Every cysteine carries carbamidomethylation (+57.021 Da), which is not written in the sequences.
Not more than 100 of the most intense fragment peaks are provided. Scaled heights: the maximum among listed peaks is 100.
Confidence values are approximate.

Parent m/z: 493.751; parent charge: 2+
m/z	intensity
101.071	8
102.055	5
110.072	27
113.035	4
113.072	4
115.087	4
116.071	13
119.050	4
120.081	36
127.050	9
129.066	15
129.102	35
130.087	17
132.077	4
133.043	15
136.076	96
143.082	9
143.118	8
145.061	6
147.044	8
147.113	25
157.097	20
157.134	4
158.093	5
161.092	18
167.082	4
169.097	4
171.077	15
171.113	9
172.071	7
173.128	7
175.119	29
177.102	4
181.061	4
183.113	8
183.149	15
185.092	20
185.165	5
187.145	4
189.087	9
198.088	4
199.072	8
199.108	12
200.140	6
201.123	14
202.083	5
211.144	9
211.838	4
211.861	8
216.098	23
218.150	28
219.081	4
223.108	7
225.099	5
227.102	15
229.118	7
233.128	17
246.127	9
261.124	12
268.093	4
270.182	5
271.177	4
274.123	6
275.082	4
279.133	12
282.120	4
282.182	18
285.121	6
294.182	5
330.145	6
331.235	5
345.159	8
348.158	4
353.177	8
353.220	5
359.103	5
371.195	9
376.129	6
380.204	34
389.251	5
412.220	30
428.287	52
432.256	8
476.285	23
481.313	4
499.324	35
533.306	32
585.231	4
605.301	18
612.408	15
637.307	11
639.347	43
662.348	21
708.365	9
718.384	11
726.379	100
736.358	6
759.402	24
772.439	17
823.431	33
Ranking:
* YPSYSTIR 99%
Modifications: none; Molecular formula: C45H67N11O14; Cleavages seen: 6 of 7; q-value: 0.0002; Precursor neutral mass: 985.487 Da; Cleavage: one end was not made by the enzyme
Peak annotations: y6 = 726.379; Imm-Y = 136.076; y5 = 639.347; y7 = 823.431; y7^2 = 412.220; y1 = 175.119; y4 = 476.285; a2 = 233.128; b2 = 261.124; y6-H2O = 708.365; b3-H2O = 330.145; y1-NH3 = 158.093; y3 = 389.251; y2-NH3 = 271.177; b3 = 348.158

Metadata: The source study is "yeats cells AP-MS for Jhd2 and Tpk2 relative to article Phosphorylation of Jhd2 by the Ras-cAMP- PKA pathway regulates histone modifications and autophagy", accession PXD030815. The sample under study is from Saccharomyces cerevisiae. Conditions of this sample: material: affinity-purified protein complexes from cell lysate; medium: YPD rich medium; time: grown to OD600 1.0; extract: anti-FLAG or IgG bead affinity purification, on-bead trypsin digest. Proteins were digested with trypsin. The mass spectrometer used was Q Exactive HF, with HCD as the fragmentation method.